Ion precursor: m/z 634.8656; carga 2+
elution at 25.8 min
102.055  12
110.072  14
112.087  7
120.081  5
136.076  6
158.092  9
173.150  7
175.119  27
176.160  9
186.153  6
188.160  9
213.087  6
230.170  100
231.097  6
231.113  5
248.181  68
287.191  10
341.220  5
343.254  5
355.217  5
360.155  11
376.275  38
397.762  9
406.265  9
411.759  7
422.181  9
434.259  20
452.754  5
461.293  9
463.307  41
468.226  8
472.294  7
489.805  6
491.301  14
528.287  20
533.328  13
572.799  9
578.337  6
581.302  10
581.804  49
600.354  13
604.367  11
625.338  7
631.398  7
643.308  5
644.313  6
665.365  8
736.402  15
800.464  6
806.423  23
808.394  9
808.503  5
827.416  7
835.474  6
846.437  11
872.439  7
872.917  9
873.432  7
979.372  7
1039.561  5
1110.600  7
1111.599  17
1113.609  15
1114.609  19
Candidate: (+229.16)-GFVASDSK(+229.16), 99%
Monoisotopic mass: 1267.7178 Da; Precursor error: -0.9 ppm; Intensity explained: 36%; Bond coverage: 7 of 7; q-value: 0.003; Precursor neutral mass: 1267.717 Da
Fragment annotation: 120.081 is F immonium; 230.170 is cleaved tag; 287.191 is b1; 376.275 is y1; 406.265 is a2; 434.259 is b2; 463.307 is y2; 533.328 is b3; 578.337 is y3; 604.367 is b4; 665.365 is y4; 736.402 is y5; 806.423 is b6; 835.474 is y6

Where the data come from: The specimen is from Eriocheir sinensis. Experimental condition: material: androgenic gland. Protease: trypsin. Note that the data were acquired on Q Exactive HF with HCD fragmentation.